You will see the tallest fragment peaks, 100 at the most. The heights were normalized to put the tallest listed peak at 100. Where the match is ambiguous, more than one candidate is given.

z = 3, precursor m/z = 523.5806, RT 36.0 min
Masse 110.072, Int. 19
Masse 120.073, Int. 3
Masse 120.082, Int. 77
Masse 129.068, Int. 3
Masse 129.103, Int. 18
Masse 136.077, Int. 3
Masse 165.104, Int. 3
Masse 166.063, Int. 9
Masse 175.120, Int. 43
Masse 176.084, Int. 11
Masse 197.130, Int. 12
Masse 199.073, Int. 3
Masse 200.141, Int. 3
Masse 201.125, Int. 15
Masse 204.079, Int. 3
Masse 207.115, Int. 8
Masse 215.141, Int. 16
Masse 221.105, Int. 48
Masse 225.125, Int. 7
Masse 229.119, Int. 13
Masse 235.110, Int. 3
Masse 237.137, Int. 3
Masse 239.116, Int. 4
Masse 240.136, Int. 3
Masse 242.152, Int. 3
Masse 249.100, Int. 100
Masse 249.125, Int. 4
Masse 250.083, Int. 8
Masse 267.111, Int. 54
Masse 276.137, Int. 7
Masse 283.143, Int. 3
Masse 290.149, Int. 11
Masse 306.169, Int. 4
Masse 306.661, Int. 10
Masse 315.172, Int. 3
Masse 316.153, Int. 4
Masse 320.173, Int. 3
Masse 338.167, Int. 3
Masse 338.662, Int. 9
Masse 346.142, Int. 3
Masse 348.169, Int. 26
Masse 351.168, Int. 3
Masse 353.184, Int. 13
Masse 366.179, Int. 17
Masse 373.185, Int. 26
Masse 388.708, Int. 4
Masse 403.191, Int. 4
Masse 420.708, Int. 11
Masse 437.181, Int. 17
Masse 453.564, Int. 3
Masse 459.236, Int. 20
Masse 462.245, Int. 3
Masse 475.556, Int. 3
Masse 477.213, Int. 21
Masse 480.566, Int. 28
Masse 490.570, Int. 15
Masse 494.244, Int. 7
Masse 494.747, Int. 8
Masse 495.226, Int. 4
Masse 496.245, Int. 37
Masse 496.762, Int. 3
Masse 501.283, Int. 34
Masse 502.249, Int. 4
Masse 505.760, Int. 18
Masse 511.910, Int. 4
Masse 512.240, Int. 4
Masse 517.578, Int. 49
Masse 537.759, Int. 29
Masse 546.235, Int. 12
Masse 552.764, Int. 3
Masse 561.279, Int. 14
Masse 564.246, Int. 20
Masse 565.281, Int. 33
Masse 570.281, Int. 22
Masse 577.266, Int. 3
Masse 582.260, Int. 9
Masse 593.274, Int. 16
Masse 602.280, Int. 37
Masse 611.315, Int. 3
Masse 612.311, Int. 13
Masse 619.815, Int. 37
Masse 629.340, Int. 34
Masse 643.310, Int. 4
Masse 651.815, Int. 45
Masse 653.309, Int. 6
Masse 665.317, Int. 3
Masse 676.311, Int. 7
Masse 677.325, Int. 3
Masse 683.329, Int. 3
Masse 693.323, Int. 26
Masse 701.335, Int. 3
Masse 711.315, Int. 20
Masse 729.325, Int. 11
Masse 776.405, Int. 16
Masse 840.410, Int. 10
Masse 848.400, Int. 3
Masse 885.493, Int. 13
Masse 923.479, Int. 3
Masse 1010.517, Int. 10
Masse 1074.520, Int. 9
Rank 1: EHVESFFQKM(+15.99)DR
Chance of being right: 0.99
Monoisotopic mass: 1567.7089 Da
Explained intensity: 71%
Backbone bonds with an ion: 10 of 11
From protein: A-type potassium channel modulatory protein KCNIP2 (KCNIP2, Q9NS61)
Location: 227-238
Order not fixed by the main ion series: F7-Q8
Annotation:
110.072: H immonium
120.082: F immonium
175.120: y1
201.125: VE-CO internal
207.115: SF-CO internal
229.119: VE internal
235.110: SF internal
237.137: HV internal
239.116: a2
249.100: b2-H2O
267.111: b2
276.137: FQ internal
283.143: y4++
290.149: y2
316.153: VES internal
338.167: y5-H2O++
338.662: y5-NH3++
348.169: b3-H2O
366.179: b3
373.185: y3-CH4SO
388.708: y6-CH4SO++
420.708: y6++
437.181: y3
462.245: y7-CH4SO++
477.213: b4-H2O
480.566: y11+++
494.244: y7++
494.747: y7++ iso1
495.226: b4
501.283: y4-CH4SO
502.249: parent-CH4SO+++
505.760: y8-CH4SO++
517.578: parent-H2O+++
537.759: y8++
564.246: b5-H2O
565.281: y4
570.281: y9-CH4SO++
582.260: b5
593.274: y9-H2O++
602.280: y9++
619.815: y10-CH4SO++
629.340: y5-CH4SO
651.815: y10++
676.311: y5-NH3
701.335: a6
711.315: b6-H2O
729.325: b6
840.410: y6
923.479: y7-CH4SO
1010.517: y8-CH4SO
1074.520: y8

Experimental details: Source species: Homo sapiens. Enzyme: trypsin. Peptides were fragmented with HCD.